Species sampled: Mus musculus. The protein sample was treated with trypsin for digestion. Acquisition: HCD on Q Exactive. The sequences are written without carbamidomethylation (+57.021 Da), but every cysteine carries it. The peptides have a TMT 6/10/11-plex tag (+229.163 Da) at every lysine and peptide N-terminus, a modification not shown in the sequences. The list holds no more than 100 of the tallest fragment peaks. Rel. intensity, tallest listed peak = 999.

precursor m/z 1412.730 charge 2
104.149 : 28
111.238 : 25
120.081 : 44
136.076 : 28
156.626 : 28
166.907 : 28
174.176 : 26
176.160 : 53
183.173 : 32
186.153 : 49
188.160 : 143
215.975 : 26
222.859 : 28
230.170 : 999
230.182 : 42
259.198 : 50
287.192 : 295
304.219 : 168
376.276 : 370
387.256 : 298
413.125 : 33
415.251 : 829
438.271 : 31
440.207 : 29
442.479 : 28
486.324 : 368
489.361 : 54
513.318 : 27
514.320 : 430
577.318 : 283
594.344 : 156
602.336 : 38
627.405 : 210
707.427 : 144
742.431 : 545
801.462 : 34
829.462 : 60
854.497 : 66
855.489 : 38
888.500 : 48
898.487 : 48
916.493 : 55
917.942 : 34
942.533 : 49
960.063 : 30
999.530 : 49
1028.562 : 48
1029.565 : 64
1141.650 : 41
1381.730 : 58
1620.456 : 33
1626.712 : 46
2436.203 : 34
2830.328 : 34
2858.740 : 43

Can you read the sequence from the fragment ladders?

The 2+ precursor at m/z 1412.730 corresponds to a neutral mass of 2823.445 Da.

y ions: C-terminus first, starting mass water plus a proton (19.018):
y1 376.276: +357.258 = K(+229.16)
y 594.344: +218.068 = tentatively A + M(+15.99), or M + S, order unknown
y 707.427: +113.083 = L/I
y 854.497: +147.070 = F
y 1028.562: +174.065 = a gap consistent with S + S
y 1141.650: +113.088 = L/I
What remains between the final y ion and the whole peptide (MH+)? 1682.80 = an unassigned stretch

With a proton (1.007) as the starting point, the b ladder from the N-terminus reads:
b1 287.192: +286.185 = G with the terminal +229.16
b2 415.251: +128.059 = Q
b3 514.320: +99.069 = V
b4 627.405: +113.085 = L/I
b5 742.431: +115.026 = D
b6 829.462: +87.031 = S
b7 916.493: +87.031 = S

Joining the ladders at b 916.493 and y 1141.650: 767.32 = an unassigned stretch

From these steps alone: GQVLDSS[gap 767.32]L[gap 174.065]FL[gap 218.068]K. Mass does not tell L from I, so L stands for either.

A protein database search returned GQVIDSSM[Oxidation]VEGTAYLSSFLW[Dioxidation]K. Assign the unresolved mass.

767.32 = M[Oxidation]VEGTAY (calculated 767.316)
174.065 = SS (calculated 174.064)
218.068 = W[Dioxidation] (calculated 218.069)
Calculated mass 2823.441 Da; observed 2823.445 Da.

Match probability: 90%
What each peak is:
- y1, 376.276
- y2, 594.344
- y3, 707.427
- y4, 854.497
- y6, 1028.562
- y7, 1141.650
- b1, 287.192
- b2, 415.251
- b3, 514.320
- b4, 627.405
- b5, 742.431
- b6, 829.462
- b7, 916.493
- y2-17, 577.318
- b7-18, 898.487
- b8-64, 999.530
- a1, 259.198
- a2, 387.256
- a3, 486.324
- a6, 801.462
- a7, 888.500
- immonium F, 120.081
- immonium Y, 136.076
- intact tag, 230.170